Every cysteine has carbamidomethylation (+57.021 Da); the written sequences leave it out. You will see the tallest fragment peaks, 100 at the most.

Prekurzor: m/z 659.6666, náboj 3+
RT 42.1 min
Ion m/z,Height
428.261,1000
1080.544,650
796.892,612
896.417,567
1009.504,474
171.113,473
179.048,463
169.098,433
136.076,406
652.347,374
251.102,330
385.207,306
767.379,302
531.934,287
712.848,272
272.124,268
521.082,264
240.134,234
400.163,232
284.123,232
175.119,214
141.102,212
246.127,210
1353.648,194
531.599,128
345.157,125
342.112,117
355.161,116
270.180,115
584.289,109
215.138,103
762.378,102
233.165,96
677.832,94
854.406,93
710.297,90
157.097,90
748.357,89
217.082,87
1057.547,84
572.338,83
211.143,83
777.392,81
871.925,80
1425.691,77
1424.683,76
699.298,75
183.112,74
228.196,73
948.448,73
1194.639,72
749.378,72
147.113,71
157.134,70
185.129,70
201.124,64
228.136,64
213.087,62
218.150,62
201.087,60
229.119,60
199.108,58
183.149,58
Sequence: IGVDPAACLALEDSHPGVR (confident, 99%)
PTMs: only the fixed ones | Chemical formula: C84H137N25O28S | Precursor error: -0.3 ppm | Backbone bonds with an ion: 13 of 18 | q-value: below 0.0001 | Protein match: Phosphatase/phosphohexomutase family protein (CCNA_02181, A0A0H3C8E9) | Position in protein: 159-177 | Species: Caulobacter vibrioides | Precursor neutral mass: 1975.978 Da
Explained peaks: y1+ 175.12, y4+ 428.26, y6+ 652.35, y7+ 767.38, y8+ 896.42, y9+ 1009.50, y10+ 1080.54, y12+ 1353.65, y13+ 1424.68, y13++ 712.85, y14++ 748.36, y15++ 796.89, y16++ 854.41, b2+ 171.11, b3+ 270.18, b4+ 385.21, y7-H2O+ 749.38, PA-CO internal 141.10, GV internal 157.10, LA-CO internal 157.13, PA internal 169.10, LA internal 185.13, DP internal 213.09, PAA internal 240.13, GVD internal 272.12, DPA internal 284.12, ACL internal 345.16, DPAA internal 355.16, PAAC internal 400.16, y13+ 13C 1425.69

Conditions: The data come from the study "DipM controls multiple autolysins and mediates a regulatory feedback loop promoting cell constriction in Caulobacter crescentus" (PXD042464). Sampled organism(s): Caulobacter vibrioides. The sample: strain: NA1000 derivative; material: cells; extract: anti-FLAG co-immunoprecipitation after formaldehyde crosslinking. Enzyme used for proteolysis: trypsin. MS2 spectra: HCD, acquired on Q Exactive Plus.